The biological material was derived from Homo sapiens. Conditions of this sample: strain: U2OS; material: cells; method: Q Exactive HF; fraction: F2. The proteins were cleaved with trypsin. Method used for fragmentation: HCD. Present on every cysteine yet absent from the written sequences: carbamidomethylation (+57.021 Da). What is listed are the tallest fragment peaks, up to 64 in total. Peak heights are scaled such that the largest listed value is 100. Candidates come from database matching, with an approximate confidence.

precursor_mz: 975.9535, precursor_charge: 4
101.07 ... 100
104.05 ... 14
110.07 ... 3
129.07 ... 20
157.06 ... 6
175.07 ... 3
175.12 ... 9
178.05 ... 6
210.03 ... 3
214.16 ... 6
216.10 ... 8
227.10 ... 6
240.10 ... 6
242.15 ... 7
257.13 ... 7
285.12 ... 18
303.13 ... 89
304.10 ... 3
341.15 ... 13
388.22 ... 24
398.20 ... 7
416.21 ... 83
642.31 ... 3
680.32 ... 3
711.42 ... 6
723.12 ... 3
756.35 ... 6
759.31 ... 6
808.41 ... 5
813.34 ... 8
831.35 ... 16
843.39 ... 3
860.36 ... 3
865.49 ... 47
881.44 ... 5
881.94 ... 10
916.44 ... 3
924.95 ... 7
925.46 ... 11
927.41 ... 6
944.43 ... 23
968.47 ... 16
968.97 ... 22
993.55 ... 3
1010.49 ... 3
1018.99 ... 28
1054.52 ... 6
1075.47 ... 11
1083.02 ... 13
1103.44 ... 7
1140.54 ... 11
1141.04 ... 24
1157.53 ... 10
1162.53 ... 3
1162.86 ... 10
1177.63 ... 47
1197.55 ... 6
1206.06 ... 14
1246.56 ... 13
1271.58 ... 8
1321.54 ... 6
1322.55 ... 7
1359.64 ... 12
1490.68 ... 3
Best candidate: SSQIPENSTSSQLMMN(+0.98)GATSSFENGHPSQPGPPQLTR
Confidence: 0.99
PTMs: deamidation on N16 | Theoretical neutral mass: 3899.7690 Da | Error: +4.1 ppm | Explained intensity: 88% | Backbone bonds with an ion: 22 of 36 | Protein match: Zinc finger and BTB domain-containing protein 5 (ZBTB5, O15062) | Residues: 550-586 | Measured neutral mass: 3899.785 Da
Ion assignments: 101.07: Imm-Q, 303.13: b3, 416.21: b4, 1177.63: y11, 865.49: y8, 1018.99: y19²⁺, 388.22: a4, 1141.04: y22²⁺ isotope, 944.43: b9, 968.97: y18²⁺ isotope, 129.07: internal GA, 285.12: b3-H2O, 968.47: y18²⁺, 104.05: Imm-M, 1206.06: y23²⁺, 341.15: internal PEN, 1246.56: b12, 1083.02: y21²⁺, 1359.64: b13, 1140.54: y22²⁺, 925.46: y17²⁺ isotope, 1162.86: y33³⁺ isotope, 881.94: y16²⁺ isotope, 175.12: y1, 1271.58: y24²⁺, 216.10: internal SQ, 398.20: b4-H2O, 924.95: y17²⁺, 242.15: internal QI, 756.35: b7, 1054.52: y20²⁺, 927.41: b9-NH3, 1197.55: y23-NH3²⁺, 157.06: b2-H2O, 214.16: internal QI-CO, 227.10: internal PE, 711.42: y6, 881.44: y16²⁺, 304.10: internal MN(+0.98)G, 916.44: y17-NH3²⁺, 110.07: Imm-H, 175.07: b2, 843.39: b8, 993.55: y9, 1490.68: b14, 1010.49: y19-NH3²⁺, 642.31: b6, 1162.53: y33³⁺